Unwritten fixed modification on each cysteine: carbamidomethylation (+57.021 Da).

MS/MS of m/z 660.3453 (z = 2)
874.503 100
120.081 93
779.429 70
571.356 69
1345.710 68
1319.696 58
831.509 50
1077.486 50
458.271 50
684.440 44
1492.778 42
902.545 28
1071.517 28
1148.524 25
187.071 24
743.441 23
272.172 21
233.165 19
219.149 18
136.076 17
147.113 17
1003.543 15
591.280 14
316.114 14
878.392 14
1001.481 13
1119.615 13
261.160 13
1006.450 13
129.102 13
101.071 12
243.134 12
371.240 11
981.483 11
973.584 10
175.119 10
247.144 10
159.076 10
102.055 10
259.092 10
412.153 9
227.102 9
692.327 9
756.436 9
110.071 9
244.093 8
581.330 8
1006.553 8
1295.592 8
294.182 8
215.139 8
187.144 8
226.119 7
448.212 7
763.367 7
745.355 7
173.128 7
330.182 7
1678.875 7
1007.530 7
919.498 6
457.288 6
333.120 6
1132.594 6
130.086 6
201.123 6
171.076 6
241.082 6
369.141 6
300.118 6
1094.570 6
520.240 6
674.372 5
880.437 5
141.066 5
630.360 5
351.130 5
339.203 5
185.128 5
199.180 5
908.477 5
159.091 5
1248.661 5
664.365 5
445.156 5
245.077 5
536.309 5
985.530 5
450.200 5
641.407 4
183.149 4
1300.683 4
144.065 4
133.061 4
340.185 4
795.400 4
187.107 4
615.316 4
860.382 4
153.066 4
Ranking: no reliable match
Observed mass: 1318.676 Da

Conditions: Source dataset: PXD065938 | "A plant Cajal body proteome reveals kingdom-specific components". The sample material stems from Nicotiana benthamiana. The proteins underwent trypsin digestion. Note that fragments of known charge are reported as if singly charged.